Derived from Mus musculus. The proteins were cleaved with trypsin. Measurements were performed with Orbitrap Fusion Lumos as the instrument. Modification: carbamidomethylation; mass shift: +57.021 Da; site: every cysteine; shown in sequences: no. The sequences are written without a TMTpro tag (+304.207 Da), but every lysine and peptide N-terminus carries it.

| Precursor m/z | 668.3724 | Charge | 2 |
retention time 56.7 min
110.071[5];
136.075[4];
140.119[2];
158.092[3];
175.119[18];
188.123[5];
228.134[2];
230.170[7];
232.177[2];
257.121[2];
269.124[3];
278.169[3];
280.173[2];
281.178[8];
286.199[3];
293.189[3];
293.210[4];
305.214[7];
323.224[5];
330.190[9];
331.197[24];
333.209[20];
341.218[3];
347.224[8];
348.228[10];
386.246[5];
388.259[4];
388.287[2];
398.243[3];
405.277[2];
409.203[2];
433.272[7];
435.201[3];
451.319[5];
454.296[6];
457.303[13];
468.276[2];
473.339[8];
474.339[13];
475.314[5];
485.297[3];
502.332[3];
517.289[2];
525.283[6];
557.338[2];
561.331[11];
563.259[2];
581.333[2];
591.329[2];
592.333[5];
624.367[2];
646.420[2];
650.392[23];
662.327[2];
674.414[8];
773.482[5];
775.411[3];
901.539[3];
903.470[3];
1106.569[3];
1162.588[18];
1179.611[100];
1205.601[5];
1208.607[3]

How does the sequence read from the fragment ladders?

The precursor's neutral mass is 1334.730 Da, given m/z 668.3724 and charge 2+.

The y series goes from the C-terminus, and its starting value is water plus a proton (19.018):
y1 175.119: +156.101 = R
y3 435.201: +260.082 = perhaps E + M (order unknown)
y4 563.259: +128.058 = Q
y5 662.327: +99.068 = V
y6 775.411: +113.084 = L/I
y7 903.470: +128.059 = Q
From the end of the y ladder to the whole peptide (MH+): 432.27 = Q with the terminal +304.21

b ions, from the N-terminus, starting at a proton (1.007):
b1 433.272: +432.265 = Q with the terminal +304.21
b2 561.331: +128.059 = Q
b3 674.414: +113.083 = L/I
b4 773.482: +99.068 = V
b5 901.539: +128.057 = Q
From the end of the b ladder to the whole peptide (MH+, less water): 416.19 = residues left unassigned

From these steps alone: QQLVQ[260.082 Da]R. Each L may be isoleucine.

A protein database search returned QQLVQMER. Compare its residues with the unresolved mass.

- ME: calculated 260.083, observed 260.082
The peptide's calculated mass is 1334.730 Da.

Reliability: secure
Assigned peaks: y1-NH3 (158.092); y1 (175.119); intact tag (305.214); a1 (405.277); b1 (433.272); y3 (435.201); b2 (561.331); y4 (563.259); a3 (646.420); y5 (662.327); b3 (674.414); b4 (773.482); y6 (775.411); b5 (901.539); y7 (903.470)